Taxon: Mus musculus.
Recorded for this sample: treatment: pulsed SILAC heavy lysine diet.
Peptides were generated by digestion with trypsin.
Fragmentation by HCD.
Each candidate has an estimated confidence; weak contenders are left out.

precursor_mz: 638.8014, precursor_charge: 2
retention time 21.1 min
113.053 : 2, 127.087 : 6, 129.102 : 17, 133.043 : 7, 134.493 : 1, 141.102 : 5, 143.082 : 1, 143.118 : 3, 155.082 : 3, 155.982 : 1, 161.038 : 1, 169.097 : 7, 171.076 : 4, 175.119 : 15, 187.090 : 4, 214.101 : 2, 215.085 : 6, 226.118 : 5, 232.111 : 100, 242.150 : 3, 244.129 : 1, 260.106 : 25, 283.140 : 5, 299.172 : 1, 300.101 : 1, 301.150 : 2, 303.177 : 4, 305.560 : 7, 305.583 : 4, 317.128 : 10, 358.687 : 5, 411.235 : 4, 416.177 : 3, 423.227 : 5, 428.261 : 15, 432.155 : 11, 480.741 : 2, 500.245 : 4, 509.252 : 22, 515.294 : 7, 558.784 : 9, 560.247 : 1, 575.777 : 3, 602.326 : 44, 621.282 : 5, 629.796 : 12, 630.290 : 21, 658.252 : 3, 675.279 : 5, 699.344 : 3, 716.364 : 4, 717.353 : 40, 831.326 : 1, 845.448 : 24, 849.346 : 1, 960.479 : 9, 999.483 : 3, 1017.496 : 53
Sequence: C(cam)VGDKDSSPGVR (confident, 99%)
Elemental formula: C50H85N17O20S | Monoisotopic mass: 1275.5877 Da | Precursor mass error: +0.4 ppm | Matched intensity: 82% | Cleavages seen: 9 of 11 | Protein: Aggrecan core protein (Acan, Q61282) | Protein positions: 554-565 | Peptide ends: one end was not made by the enzyme | Stretches of unproven order: P9-V11
Fragment assignments:
127.087 → PG-CO internal
133.043 → a1
155.082 → PG internal
175.119 → y1
232.111 → a2
244.129 → DK internal
260.106 → b2
301.150 → GDK internal
317.128 → b3
411.235 → y4-NH3
416.177 → GDKD internal
423.227 → y8^2
428.261 → y4
432.155 → b4
480.741 → y9^2
500.245 → y10-H2O^2
509.252 → y10^2
515.294 → y5
558.784 → y11^2
560.247 → b5
602.326 → y6
629.796 → p-H2O^2
630.290 → p-NH3^2
658.252 → b6-NH3
675.279 → b6
699.344 → y7-H2O
717.353 → y7
831.326 → b8-H2O
845.448 → y8
849.346 → b8
960.479 → y9
999.483 → y10-H2O
1017.496 → y10